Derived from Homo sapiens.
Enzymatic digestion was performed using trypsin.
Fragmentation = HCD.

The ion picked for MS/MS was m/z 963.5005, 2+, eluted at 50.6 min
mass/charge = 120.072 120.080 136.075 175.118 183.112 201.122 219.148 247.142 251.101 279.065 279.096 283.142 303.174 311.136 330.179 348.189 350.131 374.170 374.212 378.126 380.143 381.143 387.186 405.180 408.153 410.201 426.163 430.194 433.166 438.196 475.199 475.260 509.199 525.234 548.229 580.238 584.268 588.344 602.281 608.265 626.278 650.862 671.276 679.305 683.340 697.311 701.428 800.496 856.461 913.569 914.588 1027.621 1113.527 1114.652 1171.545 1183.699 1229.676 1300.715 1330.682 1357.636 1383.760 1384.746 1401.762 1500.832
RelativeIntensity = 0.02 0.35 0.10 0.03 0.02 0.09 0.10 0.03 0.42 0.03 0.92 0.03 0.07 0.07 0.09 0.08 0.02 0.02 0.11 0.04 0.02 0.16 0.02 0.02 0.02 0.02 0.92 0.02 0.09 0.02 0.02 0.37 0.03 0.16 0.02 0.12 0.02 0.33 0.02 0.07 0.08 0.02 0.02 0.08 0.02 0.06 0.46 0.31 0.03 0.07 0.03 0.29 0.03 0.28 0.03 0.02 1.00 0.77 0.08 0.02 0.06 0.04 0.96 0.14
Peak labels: 175.118 = y(1)+ +R | 303.174 = y(3)+ +GA | 374.212 = y(4)+ +A | 475.260 = y(5)+ +T | 588.344 = y(6)+ +I | 701.428 = y(7)+ +I | 800.496 = y(8)+ +V | 1027.621 = y(10)+ +NL | 1114.652 = y(11)+ +S | 1229.676 = y(12)+ +N[+0.9840] | 1300.715 = y(13)+ +A | 650.862 = y(13)++ | 1401.762 = y(14)+ +T | 1500.832 = y(15)+ +V | 279.096 = b(2)+ +DY | 426.163 = b(3)+ +F | 525.234 = b(4)+ +V | 626.278 = b(5)+ +T | 697.311 = b(6)+ +A | 1383.760 = y(14)-H2O+ | 1384.746 = y(14)-NH3+ | 408.153 = b(3)-H2O+ | 608.265 = b(5)-H2O+ | 679.305 = b(6)-H2O+ | 251.101 = a(2)+ | 183.112 = internal-VT-H2O | 201.122 = internal-VT | 219.148 = internal-FV-CO | 247.142 = internal-FV | 283.142 = internal-YF-CO | 311.136 = internal-YF | 330.179 = internal-FVT-H2O | 348.189 = internal-FVT | 387.186 = internal-VTAN[+0.9840] | 430.194 = internal-N[+0.9840]SNL | 120.080 = imm. F | 136.075 = imm. Y
Likeliest peptide: DYFVTAN[+0.9840]SNLVIITAGAR
Confidence: high, 99%
Could also be: none found
Chemical formula: C86H136N22O28; Monoisotopic mass: 1924.9894 Da; Precursor mass error: -1.6 ppm; Explained intensity: 90%; Protein match: L-lactate dehydrogenase A-like 6B (LDHAL6B, Q9BYZ2); Residues: 131-148; Species: Homo sapiens; Neutral mass: 1924.986 Da; Order not shown by the fragments: D1-Y2, N9-L10, G16-A17